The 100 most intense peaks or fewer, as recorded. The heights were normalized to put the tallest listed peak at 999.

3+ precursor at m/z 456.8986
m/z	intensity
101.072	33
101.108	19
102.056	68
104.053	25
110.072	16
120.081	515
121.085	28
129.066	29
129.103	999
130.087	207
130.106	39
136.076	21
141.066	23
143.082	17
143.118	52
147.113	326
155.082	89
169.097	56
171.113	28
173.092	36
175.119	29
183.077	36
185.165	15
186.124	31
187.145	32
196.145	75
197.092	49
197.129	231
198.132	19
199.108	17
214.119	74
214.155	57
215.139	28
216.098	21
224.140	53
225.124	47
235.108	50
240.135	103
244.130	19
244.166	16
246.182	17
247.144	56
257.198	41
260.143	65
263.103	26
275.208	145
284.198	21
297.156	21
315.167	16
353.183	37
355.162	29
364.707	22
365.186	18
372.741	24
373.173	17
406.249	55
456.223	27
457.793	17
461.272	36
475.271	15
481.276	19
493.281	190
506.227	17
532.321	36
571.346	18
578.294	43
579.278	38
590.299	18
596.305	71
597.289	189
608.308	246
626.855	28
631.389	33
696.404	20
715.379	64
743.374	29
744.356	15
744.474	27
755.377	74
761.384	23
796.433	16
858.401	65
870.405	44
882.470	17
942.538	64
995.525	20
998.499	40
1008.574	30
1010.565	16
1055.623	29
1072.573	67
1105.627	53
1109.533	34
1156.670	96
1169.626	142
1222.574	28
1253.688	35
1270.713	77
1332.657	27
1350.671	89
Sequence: QLEKDFN(+0.98)SMKK [high]
Mods: deamidation on N7
Molecular formula: C59H97N15O20S
Theoretical neutral mass: 1367.6755 Da
Backbone bonds with an ion: 8 of 10
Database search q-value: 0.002
Protein: Large ribosomal subunit protein uL3 (Rpl3, P27659)
Residues: 145-155
Order not shown by the fragments: Q1-E3
Annotation:
ion	m/z
a1+	101.072
imm(K)	101.108
imm(E)	102.056
imm(M)	104.053
imm(F)	120.081
imm(F) 13C	121.085
y1-H2O+	129.103
y1-NH3+	130.087
y1-H2O+ 13C	130.106
y1+	147.113
a2+	214.155
b2-H2O+	224.140
b2-NH3+	225.124
internal DF-CO	235.108
internal KD	244.130
y4++	247.144
y2-H2O+	257.198
internal MK	260.143
internal DF	263.103
y2+	275.208
b3-H2O+	353.183
internal EKD-H2O	355.162
internal EKD	373.173
y3+	406.249
y4-H2O+	475.271
b4-H2O+	481.276
y4+	493.281
internal KDFN(+0.98)	506.227
y5-H2O+	590.299
b5-H2O+	596.305
b5-NH3+	597.289
y5+	608.308
b6-H2O+	743.374
b6-NH3+	744.356
y6+	755.377
b6+	761.384
b7-H2O+	858.401
y7+	870.405
y8+	998.499
y9-H2O+	1109.533
b10+	1222.574

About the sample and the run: The sample was prepared from Mus musculus. Protein cleavage by trypsin. Instrument used: Q Exactive HF. Where isotope peaks gave a fragment's charge, it was converted to its singly charged m/z.